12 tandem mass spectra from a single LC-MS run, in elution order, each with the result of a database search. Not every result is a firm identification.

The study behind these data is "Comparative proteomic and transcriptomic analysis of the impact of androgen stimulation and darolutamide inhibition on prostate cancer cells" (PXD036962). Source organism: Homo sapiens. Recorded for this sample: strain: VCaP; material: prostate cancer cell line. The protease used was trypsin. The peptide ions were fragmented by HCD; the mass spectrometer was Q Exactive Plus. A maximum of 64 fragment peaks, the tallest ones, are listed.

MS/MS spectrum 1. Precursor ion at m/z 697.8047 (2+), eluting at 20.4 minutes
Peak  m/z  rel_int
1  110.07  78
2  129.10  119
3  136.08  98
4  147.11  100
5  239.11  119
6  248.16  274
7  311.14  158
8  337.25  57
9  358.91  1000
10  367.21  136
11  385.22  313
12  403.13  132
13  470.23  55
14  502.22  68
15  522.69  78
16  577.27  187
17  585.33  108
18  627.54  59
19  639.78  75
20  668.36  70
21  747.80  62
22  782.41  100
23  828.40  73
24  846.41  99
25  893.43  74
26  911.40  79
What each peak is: no assignments
Leading candidate: none found
Precursor neutral mass: 1393.595 Da

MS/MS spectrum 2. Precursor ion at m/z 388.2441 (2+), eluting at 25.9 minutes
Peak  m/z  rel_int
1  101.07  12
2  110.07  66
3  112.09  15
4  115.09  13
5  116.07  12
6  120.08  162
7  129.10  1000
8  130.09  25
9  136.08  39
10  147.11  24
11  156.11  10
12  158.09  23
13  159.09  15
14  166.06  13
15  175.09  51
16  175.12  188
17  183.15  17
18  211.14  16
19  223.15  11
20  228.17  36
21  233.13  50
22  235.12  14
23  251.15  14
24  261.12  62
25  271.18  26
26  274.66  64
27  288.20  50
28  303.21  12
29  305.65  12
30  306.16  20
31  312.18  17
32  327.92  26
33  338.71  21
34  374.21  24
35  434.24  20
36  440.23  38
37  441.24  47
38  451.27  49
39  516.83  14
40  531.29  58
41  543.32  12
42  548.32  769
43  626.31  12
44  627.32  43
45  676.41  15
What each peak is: no assignments
Leading candidate: not identified
Precursor neutral mass: 774.474 Da

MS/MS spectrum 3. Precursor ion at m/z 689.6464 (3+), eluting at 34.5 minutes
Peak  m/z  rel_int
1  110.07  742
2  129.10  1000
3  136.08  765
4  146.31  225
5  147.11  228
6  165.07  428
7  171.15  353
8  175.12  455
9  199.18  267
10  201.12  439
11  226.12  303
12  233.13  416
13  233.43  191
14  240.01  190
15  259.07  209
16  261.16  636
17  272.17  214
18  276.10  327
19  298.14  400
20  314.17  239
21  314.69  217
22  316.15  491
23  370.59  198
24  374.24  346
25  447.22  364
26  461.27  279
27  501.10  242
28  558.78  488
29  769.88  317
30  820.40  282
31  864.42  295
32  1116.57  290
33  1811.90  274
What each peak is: no assignments
Leading candidate: no peptide assigned
Precursor neutral mass: 2065.917 Da

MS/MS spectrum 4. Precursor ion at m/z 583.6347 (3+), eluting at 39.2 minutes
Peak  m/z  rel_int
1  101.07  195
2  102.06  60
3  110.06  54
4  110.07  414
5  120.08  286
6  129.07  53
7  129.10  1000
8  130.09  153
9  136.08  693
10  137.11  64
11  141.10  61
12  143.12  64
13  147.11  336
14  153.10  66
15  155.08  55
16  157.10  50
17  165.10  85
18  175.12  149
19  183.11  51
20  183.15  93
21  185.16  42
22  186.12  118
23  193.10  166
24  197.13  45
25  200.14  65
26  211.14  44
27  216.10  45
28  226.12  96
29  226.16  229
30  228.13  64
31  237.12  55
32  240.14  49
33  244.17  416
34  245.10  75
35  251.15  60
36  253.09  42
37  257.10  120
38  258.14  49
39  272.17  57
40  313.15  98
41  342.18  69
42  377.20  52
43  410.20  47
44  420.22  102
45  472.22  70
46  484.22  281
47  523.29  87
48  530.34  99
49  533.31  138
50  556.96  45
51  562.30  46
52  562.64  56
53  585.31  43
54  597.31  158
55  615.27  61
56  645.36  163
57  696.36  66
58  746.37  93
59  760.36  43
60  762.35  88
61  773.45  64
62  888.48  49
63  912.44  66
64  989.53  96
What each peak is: no assignments
Leading candidate: no reliable match
Precursor neutral mass: 1747.882 Da

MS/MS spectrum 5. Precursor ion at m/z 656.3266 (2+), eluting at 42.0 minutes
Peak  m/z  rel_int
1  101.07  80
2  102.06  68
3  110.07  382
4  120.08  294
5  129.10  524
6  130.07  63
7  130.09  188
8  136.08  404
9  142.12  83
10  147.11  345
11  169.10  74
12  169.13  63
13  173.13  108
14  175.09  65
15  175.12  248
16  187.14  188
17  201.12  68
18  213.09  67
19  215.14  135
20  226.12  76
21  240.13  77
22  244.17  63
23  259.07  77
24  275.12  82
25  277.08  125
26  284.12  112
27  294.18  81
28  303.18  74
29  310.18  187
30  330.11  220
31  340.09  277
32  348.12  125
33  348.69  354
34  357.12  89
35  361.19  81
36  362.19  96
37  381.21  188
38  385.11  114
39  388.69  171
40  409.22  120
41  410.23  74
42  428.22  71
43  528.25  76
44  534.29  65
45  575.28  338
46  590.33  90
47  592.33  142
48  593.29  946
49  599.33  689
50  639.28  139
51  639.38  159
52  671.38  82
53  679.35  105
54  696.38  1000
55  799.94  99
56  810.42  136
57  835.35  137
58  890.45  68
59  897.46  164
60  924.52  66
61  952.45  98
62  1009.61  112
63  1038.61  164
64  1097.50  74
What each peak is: no assignments
Leading candidate: unassigned
Precursor neutral mass: 1310.639 Da

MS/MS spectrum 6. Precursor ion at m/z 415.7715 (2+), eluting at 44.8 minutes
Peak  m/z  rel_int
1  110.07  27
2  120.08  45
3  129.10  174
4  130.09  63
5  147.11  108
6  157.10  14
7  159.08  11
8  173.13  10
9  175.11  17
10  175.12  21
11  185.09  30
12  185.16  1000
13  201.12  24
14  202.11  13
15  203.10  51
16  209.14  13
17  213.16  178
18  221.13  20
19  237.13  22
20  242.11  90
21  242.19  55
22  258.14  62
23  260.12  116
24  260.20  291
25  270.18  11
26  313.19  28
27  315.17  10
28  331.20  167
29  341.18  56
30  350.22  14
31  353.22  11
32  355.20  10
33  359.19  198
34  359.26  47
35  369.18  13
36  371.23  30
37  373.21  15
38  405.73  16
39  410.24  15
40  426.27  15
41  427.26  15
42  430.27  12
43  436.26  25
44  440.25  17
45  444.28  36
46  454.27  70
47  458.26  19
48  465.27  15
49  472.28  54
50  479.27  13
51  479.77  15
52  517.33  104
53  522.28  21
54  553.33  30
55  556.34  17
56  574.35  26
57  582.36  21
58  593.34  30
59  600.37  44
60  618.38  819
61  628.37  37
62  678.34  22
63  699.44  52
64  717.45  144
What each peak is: 147.11 = y1 +K, 260.20 = y2 +L, 359.26 = y3 +V, 517.33 = y5 +TG, 618.38 = y6 +T, 717.45 = y7 +V, 213.16 = b2 +LV, 472.28 = b5 +TTG, 129.10 = y1-H2O, 130.09 = y1-NH3, 242.19 = y2-H2O, 600.37 = y6-H2O, 699.44 = y7-H2O, 350.22 = y7-H2O++, 454.27 = b5-H2O, 553.33 = b6-H2O, 185.16 = a2, 444.28 = a5, 157.10 = int. GV, 159.08 = int. TG, 173.13 = int. VT-CO, 175.11 = int. TT-CO, 185.09 = int. TT-H2O, 201.12 = int. VT, 203.10 = int. TT, 242.11 = int. TTG-H2O, 258.14 = int. TGV, 260.12 = int. TTG, 270.18 = int. GVL, 359.19 = int. VTTG, 371.23 = int. TGVL
Leading candidate: LVTTGVLK (0.90)
Modifications: none | Theoretical neutral mass: 829.5273 Da | Bond coverage: 6 of 7 | Protein: Histone H1.0 (H1-0, P07305) | Precursor neutral mass: 829.528 Da

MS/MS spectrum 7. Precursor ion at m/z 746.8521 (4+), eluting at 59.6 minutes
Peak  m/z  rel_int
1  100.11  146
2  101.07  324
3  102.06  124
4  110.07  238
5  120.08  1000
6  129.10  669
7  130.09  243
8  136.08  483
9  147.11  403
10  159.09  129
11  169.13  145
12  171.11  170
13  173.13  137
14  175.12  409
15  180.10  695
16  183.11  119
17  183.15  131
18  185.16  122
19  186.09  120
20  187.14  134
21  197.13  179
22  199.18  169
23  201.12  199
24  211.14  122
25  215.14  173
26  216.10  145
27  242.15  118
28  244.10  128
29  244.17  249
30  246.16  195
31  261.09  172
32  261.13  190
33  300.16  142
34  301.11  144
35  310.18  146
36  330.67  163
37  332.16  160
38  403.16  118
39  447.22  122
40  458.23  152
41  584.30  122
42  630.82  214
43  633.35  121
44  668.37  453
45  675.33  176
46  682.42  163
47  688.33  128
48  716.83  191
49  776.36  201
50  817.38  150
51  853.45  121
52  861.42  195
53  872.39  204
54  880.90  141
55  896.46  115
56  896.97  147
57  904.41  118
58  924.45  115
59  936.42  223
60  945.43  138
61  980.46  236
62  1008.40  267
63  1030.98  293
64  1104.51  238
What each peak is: no assignments
Leading candidate: no reliable match
Precursor neutral mass: 2983.379 Da

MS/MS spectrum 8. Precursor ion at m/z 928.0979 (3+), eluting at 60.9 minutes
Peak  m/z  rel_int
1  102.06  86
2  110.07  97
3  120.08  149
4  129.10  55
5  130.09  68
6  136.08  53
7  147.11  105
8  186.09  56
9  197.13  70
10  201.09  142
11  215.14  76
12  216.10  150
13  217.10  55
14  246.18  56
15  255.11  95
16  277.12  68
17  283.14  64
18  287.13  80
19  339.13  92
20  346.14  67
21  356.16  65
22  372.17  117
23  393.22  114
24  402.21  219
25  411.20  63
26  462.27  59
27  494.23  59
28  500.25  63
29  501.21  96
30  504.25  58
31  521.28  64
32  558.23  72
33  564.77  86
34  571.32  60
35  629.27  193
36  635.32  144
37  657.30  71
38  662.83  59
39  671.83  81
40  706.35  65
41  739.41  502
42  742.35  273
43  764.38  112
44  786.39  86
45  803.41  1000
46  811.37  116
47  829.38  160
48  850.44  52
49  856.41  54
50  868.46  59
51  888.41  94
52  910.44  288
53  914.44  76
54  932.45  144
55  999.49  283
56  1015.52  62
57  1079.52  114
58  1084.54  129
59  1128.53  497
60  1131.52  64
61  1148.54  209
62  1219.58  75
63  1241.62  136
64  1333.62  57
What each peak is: no assignments
Leading candidate: no confident match
Precursor neutral mass: 2781.272 Da

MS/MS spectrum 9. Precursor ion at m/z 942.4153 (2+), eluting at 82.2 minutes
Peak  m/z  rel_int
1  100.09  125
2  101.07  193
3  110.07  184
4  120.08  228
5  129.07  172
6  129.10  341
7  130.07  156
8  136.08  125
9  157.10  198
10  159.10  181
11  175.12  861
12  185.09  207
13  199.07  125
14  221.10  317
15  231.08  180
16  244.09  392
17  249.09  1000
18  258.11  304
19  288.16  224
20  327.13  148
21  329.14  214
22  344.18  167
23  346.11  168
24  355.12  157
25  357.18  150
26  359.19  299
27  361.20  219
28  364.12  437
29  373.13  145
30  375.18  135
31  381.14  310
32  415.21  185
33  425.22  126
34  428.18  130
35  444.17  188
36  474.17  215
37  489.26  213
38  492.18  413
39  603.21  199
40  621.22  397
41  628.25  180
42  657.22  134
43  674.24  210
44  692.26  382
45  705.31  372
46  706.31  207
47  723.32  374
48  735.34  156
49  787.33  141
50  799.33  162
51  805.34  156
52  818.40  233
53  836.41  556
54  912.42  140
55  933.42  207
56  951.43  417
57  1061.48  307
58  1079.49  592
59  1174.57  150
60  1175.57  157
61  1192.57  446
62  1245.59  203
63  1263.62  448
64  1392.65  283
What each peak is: no assignments
Leading candidate: unknown
Precursor neutral mass: 1882.816 Da

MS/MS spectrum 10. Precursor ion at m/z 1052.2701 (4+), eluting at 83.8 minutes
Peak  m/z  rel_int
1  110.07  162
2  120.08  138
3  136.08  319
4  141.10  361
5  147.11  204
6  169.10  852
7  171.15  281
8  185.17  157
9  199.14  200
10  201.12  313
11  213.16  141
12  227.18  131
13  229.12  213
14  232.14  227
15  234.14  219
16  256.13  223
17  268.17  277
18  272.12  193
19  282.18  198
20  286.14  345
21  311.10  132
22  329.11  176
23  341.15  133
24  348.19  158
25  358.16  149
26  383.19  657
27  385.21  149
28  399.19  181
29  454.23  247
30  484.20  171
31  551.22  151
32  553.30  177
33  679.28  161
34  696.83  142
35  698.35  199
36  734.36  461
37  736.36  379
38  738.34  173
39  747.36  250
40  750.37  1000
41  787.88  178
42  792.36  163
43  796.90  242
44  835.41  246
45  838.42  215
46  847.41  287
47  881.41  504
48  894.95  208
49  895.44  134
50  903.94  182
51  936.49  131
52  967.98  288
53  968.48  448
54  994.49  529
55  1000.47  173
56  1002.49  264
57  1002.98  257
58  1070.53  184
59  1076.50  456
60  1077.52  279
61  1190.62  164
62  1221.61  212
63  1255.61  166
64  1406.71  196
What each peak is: no assignments
Leading candidate: unidentified
Precursor neutral mass: 4205.051 Da

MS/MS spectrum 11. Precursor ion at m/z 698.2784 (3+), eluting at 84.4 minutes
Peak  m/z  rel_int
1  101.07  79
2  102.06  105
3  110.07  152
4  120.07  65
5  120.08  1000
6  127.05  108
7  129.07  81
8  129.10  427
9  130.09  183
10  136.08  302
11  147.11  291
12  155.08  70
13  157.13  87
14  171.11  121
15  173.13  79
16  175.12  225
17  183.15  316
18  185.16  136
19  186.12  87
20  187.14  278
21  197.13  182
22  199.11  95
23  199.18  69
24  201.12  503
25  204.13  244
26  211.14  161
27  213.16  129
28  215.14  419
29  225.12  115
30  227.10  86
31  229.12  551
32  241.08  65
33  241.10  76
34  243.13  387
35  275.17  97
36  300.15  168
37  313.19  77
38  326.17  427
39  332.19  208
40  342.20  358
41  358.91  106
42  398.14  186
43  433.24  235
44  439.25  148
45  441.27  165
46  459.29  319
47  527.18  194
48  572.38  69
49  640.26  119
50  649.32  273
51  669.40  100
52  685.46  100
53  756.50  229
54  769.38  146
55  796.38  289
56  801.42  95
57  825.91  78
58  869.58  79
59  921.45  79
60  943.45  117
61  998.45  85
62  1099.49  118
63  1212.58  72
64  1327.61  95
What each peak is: no assignments
Leading candidate: unassigned
Precursor neutral mass: 2091.813 Da

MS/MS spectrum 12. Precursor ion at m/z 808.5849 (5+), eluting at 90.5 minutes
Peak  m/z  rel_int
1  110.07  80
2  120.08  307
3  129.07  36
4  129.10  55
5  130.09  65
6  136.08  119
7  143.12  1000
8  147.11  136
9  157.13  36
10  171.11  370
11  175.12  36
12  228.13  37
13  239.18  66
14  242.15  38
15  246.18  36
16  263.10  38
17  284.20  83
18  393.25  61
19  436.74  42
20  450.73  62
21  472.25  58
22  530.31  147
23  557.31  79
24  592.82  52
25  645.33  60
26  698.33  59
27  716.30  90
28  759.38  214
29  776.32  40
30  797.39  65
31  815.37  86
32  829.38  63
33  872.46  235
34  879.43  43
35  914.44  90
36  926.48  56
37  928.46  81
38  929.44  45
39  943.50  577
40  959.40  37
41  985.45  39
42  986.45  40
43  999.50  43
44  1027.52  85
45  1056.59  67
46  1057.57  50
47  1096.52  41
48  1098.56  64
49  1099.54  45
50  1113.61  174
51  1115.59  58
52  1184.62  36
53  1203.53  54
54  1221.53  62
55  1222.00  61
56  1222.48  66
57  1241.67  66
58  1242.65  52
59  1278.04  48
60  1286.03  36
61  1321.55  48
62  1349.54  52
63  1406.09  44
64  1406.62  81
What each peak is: no assignments
Leading candidate: unidentified
Precursor neutral mass: 4037.888 Da